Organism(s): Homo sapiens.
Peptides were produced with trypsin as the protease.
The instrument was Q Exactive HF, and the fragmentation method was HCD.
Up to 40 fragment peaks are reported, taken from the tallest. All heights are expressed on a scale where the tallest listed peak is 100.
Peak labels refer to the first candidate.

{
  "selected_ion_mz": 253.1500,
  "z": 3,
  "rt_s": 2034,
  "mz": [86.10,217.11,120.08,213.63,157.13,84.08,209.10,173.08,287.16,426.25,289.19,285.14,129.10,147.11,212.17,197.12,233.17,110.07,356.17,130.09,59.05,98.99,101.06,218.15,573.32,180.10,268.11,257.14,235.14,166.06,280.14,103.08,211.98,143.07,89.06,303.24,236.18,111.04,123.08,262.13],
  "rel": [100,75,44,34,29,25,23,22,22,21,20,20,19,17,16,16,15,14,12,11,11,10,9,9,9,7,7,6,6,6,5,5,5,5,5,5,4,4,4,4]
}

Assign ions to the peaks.
- 147.11: y1 +K
- 218.15: y2 +A
- 289.19: y3 +A
- 426.25: y4 +H
- 213.63: y4^2+
- 573.32: y5 +F
- 287.16: y5^2+
- 129.10: y1-H2O
- 130.09: y1-NH3
- 157.13: a2
- 209.10: internal HA
- 257.14: internal FH-CO
- 280.14: internal HAA
- 285.14: internal FH
- 356.17: internal FHA
- 84.08: imm K-NH3
- 86.10: imm L/I
- 110.07: imm H
- 120.08: imm F

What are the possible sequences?
ALFHAAK (confident)